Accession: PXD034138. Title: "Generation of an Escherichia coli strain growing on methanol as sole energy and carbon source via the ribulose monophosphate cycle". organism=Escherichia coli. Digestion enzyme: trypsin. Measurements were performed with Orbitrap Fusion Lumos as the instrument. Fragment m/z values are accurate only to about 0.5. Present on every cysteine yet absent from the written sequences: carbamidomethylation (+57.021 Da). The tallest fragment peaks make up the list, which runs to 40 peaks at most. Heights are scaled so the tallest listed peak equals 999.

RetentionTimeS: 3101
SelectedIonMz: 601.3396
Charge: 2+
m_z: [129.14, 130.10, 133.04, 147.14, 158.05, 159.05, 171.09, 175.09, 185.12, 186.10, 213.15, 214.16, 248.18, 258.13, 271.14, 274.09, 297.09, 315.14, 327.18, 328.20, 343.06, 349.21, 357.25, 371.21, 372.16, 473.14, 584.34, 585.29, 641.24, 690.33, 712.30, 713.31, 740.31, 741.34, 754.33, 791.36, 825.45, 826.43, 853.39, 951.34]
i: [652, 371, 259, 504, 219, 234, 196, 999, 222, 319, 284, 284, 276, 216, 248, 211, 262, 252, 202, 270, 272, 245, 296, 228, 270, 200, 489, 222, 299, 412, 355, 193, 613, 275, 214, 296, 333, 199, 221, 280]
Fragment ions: 147.14: y1 +K; 248.18: y2 +T; 349.21: y3 +T; 584.34: b5; 641.24: b6 +G; 740.31: b7 +V; 853.39: b8 +I; 129.14: y1-H2O; 133.04: a1; 585.29: b5 M+1; 741.34: b7 M+1
Ranked matches:
#1 CRLPGGVITTK: 99%
Molecular formula: C51H92N16O15S | Calculated mass: 1200.6649 Da | Precursor mass error: -0.2 ppm | Protein: Sulfite reductase [NADPH] hemoprotein beta-component (cysI, Q8X7U2) | Taxon: Escherichia coli | Neutral mass: 1200.665 Da